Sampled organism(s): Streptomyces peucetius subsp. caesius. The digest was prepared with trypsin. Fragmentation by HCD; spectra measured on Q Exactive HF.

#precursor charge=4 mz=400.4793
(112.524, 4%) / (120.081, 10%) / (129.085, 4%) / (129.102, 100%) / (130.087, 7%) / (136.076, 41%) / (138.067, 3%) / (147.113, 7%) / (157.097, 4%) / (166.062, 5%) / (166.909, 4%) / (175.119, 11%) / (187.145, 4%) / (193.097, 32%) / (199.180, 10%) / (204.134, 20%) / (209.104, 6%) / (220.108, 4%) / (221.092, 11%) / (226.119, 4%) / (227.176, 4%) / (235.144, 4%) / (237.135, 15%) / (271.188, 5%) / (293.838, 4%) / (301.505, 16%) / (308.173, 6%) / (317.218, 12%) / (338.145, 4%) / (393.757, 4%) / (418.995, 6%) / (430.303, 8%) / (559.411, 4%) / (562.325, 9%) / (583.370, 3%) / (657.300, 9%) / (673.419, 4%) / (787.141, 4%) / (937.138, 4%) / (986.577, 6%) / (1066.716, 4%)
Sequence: GVGYVHAEIDKLLGK - 99%
PTMs: none | Chemical formula: C73H119N19O21 | Precursor mass error: +3.3 ppm | Cleavages seen: 9 of 14 | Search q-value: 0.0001 | Measured neutral mass: 1597.888 Da
Labelled peaks: a_2 (129.102), Y immonium (136.076), internal GY-CO (193.097), y_2 (204.134), internal VH (237.135), y_3 (317.218), internal GY (221.092), internal LL-CO (199.180), y_10^2 (562.325), y_4 (430.303), y_1-NH3 (130.087), y_1 (147.113), internal VHA (308.173), internal HA (209.104), y_9 (986.577), y_5-NH3^2 (271.188), b_2 (157.097), y_7^2 (393.757), y_6 (673.419), internal HAE (338.145), internal LL (227.176)